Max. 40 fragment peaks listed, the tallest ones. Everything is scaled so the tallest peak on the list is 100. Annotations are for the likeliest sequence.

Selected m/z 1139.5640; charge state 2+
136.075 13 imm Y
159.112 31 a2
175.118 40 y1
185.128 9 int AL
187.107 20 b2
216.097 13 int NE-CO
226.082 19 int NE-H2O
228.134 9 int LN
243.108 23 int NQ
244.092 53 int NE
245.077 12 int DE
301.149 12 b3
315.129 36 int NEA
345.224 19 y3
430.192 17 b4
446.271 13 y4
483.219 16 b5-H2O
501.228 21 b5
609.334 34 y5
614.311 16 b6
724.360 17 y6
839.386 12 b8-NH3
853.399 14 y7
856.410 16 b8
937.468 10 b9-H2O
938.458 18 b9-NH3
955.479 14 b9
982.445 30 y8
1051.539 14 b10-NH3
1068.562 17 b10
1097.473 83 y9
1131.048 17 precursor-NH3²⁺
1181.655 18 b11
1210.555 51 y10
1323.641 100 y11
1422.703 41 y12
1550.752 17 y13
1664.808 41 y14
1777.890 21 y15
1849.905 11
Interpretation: SVNEALNQVLIDEEDYTGLR
Confidence in the match: 99%
Chemical formula: C97H156N26O37
Theoretical neutral mass: 2277.1125 Da
Explained intensity: 99%
Bond coverage: 17 of 19
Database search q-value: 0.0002
Source protein: Clathrin heavy chain (bma-chc-1, A0A0H5SLM6)
Location: 1464-1483
Organism: Brugia malayi
Observed mass: 2277.113 Da

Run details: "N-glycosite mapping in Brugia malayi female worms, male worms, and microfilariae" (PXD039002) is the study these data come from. Sampled organism(s): Brugia malayi. Sample conditions: material: whole worms; time: adult male; treatment: PNGase F deglycosylation in 18O water; extract: total tryptic peptides (no enrichment). The protease here was trypsin. Instrument for these spectra: Q Exactive.